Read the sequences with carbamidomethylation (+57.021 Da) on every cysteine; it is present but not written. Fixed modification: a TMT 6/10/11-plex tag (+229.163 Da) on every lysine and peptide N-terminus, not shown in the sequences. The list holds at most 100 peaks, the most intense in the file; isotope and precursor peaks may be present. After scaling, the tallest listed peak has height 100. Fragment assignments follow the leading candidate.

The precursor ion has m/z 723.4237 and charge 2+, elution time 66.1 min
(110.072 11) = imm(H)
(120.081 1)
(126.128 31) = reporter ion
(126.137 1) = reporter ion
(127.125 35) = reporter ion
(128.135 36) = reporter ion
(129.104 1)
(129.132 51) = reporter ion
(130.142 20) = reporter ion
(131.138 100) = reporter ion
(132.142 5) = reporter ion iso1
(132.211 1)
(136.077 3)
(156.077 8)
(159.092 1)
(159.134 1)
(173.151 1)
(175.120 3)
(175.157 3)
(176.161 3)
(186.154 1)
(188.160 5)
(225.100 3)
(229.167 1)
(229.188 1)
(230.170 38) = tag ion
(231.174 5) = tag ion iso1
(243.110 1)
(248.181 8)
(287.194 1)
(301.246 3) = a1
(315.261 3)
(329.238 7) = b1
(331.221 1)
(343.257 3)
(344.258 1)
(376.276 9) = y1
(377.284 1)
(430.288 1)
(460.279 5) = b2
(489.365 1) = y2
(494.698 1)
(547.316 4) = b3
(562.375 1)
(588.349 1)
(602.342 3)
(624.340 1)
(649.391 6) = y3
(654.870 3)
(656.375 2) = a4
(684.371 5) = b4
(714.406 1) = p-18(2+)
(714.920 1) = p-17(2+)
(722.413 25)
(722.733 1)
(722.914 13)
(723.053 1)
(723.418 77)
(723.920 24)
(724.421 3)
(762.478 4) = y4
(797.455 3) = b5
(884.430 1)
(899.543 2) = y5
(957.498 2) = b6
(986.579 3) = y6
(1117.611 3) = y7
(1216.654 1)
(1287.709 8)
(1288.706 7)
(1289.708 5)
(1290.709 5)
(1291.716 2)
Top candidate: VMSHICLK [firm]
Chemical formula: C58[13C]8H114N14[15N]2O15S2
Precursor mass error: +2.0 ppm
Matched intensity: 62%
From protein: Albumin domain-containing protein (AFM, A0ABI7XFI2)

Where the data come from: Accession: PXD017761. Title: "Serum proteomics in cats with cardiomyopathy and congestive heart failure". The sample is from Felis catus. The sample: material: serum. The proteins were cleaved with trypsin. Run on Q Exactive.